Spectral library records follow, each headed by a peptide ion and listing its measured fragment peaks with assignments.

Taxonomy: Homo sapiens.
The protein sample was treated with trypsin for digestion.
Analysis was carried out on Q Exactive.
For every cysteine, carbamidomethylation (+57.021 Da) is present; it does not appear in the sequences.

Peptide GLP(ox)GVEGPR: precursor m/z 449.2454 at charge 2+
(129.103, 52), (143.082, 380) int P(ox)G-CO, (143.119, 999) a2, (155.082, 42) int GP, (158.093, 43) y1-NH3, (171.077, 840) int P(ox)G,
(171.113, 130) b2, (175.120, 128) y1, (242.151, 115), (255.146, 110) y2-NH3, (270.146, 202) int P(ox)GV, (272.173, 65) y2,
(312.168, 120) y3-NH3, (329.195, 559) y3, (364.192, 686) y7²⁺, (399.188, 77) int P(ox)GVE, (440.226, 63) y4-H2O, (441.211, 45) y4-NH3,
(458.238, 503) y4, (557.306, 302) y5, (614.328, 761) y6, (710.349, 45) y7-NH3, (727.376, 684) y7
P(correct): 90%